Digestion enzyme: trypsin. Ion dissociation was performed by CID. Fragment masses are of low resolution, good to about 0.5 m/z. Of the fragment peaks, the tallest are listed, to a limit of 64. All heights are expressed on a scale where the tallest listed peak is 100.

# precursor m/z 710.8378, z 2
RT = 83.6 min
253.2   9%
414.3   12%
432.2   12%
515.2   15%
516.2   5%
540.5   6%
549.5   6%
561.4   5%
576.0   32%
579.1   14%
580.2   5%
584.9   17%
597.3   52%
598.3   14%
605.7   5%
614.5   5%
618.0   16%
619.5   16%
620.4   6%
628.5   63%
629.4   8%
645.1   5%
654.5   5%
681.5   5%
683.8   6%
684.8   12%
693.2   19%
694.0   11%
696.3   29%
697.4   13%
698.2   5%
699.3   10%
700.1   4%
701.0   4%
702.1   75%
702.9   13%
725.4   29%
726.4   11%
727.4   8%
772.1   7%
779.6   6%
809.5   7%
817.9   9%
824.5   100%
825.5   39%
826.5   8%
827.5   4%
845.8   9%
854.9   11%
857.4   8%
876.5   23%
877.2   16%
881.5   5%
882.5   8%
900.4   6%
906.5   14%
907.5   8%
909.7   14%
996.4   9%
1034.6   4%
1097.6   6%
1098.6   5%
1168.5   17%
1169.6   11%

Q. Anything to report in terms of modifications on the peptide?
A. No, none.

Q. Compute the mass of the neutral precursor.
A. 1419.661 Da [(m/z − 1.00728) × 2].

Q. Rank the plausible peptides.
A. RDENPIVGDTASF 99%

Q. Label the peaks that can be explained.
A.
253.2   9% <y2>
414.3   12% <none>
432.2   12% <none>
515.2   15% <b4>
516.2   5% <b4 13C>
540.5   6% <none>
549.5   6% <none>
561.4   5% <none>
576.0   32% <b11-H2O^2>
579.1   14% <none>
580.2   5% <none>
584.9   17% <b11^2>
597.3   52% <y6>
598.3   14% <y6 13C>
605.7   5% <none>
614.5   5% <none>
618.0   16% <none>
619.5   16% <none>
620.4   6% <none>
628.5   63% <b12^2>
629.4   8% <none>
645.1   5% <none>
654.5   5% <none>
681.5   5% <none>
683.8   6% <none>
684.8   12% <none>
693.2   19% <none>
694.0   11% <none>
696.3   29% <y7>
697.4   13% <y7 13C>
698.2   5% <none>
699.3   10% <none>
700.1   4% <none>
701.0   4% <none>
702.1   75% <prec-H2O^2>
702.9   13% <none>
725.4   29% <b6>
726.4   11% <b6 13C>
727.4   8% <none>
772.1   7% <none>
779.6   6% <none>
809.5   7% <y8>
817.9   9% <none>
824.5   100% <b7>
825.5   39% <b7 13C>
826.5   8% <none>
827.5   4% <none>
845.8   9% <none>
854.9   11% <none>
857.4   8% <none>
876.5   23% <none>
877.2   16% <none>
881.5   5% <b8>
882.5   8% <none>
900.4   6% <none>
906.5   14% <y9>
907.5   8% <y9 13C>
909.7   14% <none>
996.4   9% <b9>
1034.6   4% <none>
1097.6   6% <b10>
1098.6   5% <b10 13C>
1168.5   17% <b11>
1169.6   11% <b11 13C>

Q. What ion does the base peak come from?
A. Assignment for m/z 824.5: b7, i.e. the first 7 residues (RDENPIV), charge 1+.